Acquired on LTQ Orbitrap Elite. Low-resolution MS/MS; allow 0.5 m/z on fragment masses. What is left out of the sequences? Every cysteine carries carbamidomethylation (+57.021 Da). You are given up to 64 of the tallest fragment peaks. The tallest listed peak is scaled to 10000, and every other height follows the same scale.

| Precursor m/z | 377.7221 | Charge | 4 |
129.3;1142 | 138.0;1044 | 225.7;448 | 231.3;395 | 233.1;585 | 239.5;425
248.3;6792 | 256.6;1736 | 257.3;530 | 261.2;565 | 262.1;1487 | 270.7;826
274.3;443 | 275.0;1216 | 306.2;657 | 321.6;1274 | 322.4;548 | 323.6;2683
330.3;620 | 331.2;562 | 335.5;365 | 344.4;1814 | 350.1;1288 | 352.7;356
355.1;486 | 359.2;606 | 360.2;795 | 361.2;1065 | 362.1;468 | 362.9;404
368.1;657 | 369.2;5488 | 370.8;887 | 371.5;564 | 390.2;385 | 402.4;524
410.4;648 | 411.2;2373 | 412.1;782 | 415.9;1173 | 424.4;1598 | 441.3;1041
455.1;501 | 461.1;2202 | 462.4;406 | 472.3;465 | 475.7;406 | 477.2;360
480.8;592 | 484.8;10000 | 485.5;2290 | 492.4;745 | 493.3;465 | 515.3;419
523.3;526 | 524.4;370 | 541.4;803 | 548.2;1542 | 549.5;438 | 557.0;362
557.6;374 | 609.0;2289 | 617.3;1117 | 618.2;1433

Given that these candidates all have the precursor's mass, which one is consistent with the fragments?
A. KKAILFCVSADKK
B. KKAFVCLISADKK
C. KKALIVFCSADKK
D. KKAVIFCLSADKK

Option: D; peptide: KKAVIFCLSADKK.

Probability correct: 99%
Identified fragments: 138.0 [y2++]; 270.7 [b5++]; 275.0 [y2]; 323.6 [y8+++]; 344.4 [b6++]; 350.1 [b9+++]; 390.2 [y3]; 411.2 [y7++]; 424.4 [b7++]; 461.1 [y4]; 484.8 [y8++]; 541.4 [y9++]; 548.2 [y5]; 617.3 [b11++ or y11-H2O++]